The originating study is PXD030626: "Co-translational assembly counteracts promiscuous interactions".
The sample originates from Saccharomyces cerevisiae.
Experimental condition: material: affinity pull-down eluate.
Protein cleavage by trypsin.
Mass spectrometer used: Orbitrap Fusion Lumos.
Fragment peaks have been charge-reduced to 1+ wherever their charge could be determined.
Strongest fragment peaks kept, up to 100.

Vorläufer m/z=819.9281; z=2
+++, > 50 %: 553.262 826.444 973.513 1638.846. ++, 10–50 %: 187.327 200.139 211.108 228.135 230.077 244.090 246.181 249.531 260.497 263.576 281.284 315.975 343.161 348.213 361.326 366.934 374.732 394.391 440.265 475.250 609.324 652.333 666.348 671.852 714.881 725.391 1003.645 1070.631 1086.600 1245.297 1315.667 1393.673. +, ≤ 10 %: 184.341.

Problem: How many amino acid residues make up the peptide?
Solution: It has 14 residues.

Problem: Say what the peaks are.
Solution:
ion	m/z
precursor	1638.846
b5	553.262
y7	826.444
y8	973.513
y2	246.181
b12	1393.673
internal IN-CO	200.139
internal IND	343.161
y11	1315.667
internal IN	228.135
internal ND	230.077
b6	666.348
y9	1086.600
y6	725.391
y4	475.250
y12++	714.881
b2	211.108

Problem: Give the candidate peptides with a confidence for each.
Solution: [Gln->pyro-Glu]-QVINDLFTHLNDVK
Est. probability: 0.99